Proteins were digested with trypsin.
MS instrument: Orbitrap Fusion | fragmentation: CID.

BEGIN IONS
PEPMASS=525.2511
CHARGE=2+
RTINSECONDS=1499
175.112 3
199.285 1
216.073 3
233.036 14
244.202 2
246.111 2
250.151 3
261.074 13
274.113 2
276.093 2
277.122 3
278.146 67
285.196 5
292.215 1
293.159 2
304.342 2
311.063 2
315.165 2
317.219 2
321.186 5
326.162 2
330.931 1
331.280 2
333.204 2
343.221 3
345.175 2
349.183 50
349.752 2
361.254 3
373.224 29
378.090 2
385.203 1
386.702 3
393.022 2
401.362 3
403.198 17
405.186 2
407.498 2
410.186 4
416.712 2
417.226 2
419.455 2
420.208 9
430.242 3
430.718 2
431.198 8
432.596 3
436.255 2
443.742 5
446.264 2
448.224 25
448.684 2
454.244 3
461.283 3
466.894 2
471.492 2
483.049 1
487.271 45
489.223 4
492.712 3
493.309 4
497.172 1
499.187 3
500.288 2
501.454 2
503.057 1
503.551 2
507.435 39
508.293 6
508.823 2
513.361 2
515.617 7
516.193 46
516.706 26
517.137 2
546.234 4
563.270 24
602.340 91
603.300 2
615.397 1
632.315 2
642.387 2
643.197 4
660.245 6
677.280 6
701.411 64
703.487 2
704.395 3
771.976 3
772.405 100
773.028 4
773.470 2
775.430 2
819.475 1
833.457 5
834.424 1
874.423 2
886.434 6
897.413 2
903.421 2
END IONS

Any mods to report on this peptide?
No modifications to list.

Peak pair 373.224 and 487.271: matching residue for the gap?
A difference of 114.047 is observed; it matches asparagine (N), residue mass 114.043.

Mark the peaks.
175.112 = y1, 373.224 = y3, 386.702 = y7(2+), 431.198 = b4-NH3, 443.742 = y8(2+), 448.224 = b4, 487.271 = y4, 546.234 = b5-NH3, 563.270 = b5, 660.245 = b6-NH3, 677.280 = b6, 772.405 = y7, 886.434 = y8

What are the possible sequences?
YNAVDNPTR
Conf.: confident, 99%
Close rivals: none in contention